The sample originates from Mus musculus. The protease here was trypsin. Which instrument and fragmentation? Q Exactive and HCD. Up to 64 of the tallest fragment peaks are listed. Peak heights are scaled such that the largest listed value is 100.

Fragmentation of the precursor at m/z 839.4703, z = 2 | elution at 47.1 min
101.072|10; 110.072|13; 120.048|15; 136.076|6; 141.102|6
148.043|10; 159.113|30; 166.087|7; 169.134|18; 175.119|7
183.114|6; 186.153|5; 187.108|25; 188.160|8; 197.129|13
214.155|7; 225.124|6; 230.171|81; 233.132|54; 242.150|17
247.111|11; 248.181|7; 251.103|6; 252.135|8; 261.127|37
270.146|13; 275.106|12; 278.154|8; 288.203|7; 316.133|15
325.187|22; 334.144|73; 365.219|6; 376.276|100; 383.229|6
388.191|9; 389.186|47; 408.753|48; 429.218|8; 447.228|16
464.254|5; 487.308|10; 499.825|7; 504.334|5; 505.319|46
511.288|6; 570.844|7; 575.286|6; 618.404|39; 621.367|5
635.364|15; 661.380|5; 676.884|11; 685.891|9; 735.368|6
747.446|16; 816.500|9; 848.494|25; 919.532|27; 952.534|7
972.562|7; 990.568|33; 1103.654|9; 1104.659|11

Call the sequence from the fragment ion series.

The precursor m/z of 839.4703 at charge 2+ translates to a neutral mass of 1676.926 Da.

y ions in order from the C-terminus, measured from water plus a proton (19.018):
y1 376.276: +357.258 = K(+229.16)
y2 505.319: +129.043 = E
y3 618.404: +113.085 = L/I
y4 747.446: +129.042 = E
y5 848.494: +101.048 = T
y6 919.532: +71.038 = A
y7 990.568: +71.036 = A
y8 1103.654: +113.086 = L/I
Delta (MH+ - last y): 574.28 = a gap of unknown composition

Series: b; read from: N-terminus; start: a proton (1.007):
b2 187.108: +186.101 = perhaps S + V (order unknown)
b3 334.144: +147.036 = M(+15.99)
b4 447.228: +113.084 = L/I
b5 575.286: +128.058 = Q

That gives <gap 186.101>M[Oxidation]LQLAATELEK[TMT6plex]; these steps do not settle the rest. Read L as L or I.

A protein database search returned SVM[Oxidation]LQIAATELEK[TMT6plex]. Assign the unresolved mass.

- SV: calculated 186.100, observed 186.101
Its calculated mass is 1676.922 Da, and the precursor gives 1676.926.

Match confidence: 0.99
Fragment matches:
101.072,immonium Q
159.113,a2
187.108,b2
214.155,int LQ-CO
230.171,intact tag
233.132,int M[Oxidation]L-CO
242.150,int LQ
247.111,int VM[Oxidation]
261.127,int M[Oxidation]L
270.146,b3-CH4SO
316.133,b3-H2O
334.144,b3
376.276,y1
383.229,b4-CH4SO
389.186,int M[Oxidation]LQ
429.218,b4-H2O
447.228,b4
487.308,y2-H2O
505.319,y2
511.288,b5-CH4SO
575.286,b5
618.404,y3
747.446,y4
848.494,y5
919.532,y6
972.562,y7-H2O
990.568,y7
1103.654,y8
1104.659,y8 M+1